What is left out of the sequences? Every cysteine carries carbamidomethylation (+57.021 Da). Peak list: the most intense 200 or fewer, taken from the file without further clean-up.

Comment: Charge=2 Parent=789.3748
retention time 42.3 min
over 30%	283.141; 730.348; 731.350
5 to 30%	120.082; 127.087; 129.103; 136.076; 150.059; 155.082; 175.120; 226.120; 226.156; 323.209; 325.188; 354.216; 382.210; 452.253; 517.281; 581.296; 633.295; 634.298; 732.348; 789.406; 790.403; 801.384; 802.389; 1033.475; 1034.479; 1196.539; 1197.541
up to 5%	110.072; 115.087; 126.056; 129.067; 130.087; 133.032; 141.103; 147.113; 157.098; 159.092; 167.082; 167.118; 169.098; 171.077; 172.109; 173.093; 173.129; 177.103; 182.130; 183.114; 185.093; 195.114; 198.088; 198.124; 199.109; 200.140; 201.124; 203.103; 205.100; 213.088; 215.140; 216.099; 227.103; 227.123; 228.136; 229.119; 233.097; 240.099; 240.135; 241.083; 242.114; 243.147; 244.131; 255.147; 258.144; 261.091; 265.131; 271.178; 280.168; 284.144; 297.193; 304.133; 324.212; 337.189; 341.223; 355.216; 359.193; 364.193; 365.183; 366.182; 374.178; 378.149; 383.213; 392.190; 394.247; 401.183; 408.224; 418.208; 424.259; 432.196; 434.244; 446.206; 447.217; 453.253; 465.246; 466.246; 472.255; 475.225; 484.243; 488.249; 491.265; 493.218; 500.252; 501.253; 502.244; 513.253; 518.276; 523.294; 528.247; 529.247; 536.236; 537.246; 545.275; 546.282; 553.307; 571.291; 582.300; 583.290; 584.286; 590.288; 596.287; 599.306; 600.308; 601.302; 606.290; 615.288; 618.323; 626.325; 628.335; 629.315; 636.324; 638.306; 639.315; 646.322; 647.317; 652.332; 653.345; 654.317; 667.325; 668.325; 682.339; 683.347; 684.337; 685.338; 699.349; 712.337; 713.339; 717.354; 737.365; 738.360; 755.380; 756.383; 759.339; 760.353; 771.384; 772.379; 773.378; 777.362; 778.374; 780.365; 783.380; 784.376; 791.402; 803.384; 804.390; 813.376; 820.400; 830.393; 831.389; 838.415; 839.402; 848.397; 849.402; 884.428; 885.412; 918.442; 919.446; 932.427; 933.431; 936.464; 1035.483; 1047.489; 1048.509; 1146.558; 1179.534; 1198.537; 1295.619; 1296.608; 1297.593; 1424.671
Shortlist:
#1 GPQVYTMAPPKEEM	confident, 99%
Molecular formula: C69H108N16O22S2 | Intensity explained: 64% | Observed mass: 1576.735 Da | Specificity: one end was not made by the enzyme | Order not fixed by the main ion series: G1-P2, K11-E13
Peak identities:
y1: 150.059
y4: 536.236
y5: 633.295
y6: 730.348
y7: 801.384
y8: 932.427
y9: 1033.475
y10: 1196.539
y11: 1295.619
y12 2+: 712.337
b2: 155.082
b3: 283.141
b4: 382.210
b5: 545.275
b6: 646.322
b7: 777.362
b8: 848.397
y2-H2O: 261.091
y5-H2O: 615.288
y7-H2O: 783.380
y7-H2O 2+: 392.190
b3-H2O: 265.131
b4-NH3: 365.183
b5-NH3: 528.247
b8-H2O: 830.393
a2: 127.087
a3: 255.147
a4: 354.216
a5: 517.281
a6: 618.323
a8: 820.400
precursor-H2O 2+: 780.365
int(AP-CO): 141.103
int(PP-CO): 167.118
int(AP): 169.098
int(PP): 195.114
int(PQ-CO): 198.124
int(QV-CO): 200.140
int(TM-CO): 205.100
int(PQ): 226.120
int(PK): 226.156
int(QV): 228.136
int(TM): 233.097
int(TMA): 304.133
int(PPK): 323.209
int(PQV): 325.188
int(APPK): 394.247
int(PPKE): 452.253
int(PKEE): 484.243
int(PPKEE): 581.296
imm. Y: 136.076
int(PQ) isotope: 227.123
b3 isotope: 284.144
int(PPK) isotope: 324.212
a4 isotope: 355.216
b4 isotope: 383.213
int(PPKE) isotope: 453.253
b5 isotope: 546.282
int(PPKEE) isotope: 582.300
y5 isotope: 634.298
y6 isotope: 731.350
y6 2nd isotope: 732.348
y7 isotope: 802.389
b8-H2O isotope: 831.389
b8 isotope: 849.402
y8 isotope: 933.431
y9 isotope: 1034.479
y9 2nd isotope: 1035.483
y10 isotope: 1197.541
y10 2nd isotope: 1198.537

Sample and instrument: The specimen is from Homo sapiens. The proteins underwent trypsin digestion. Run on Q Exactive, fragmented with HCD.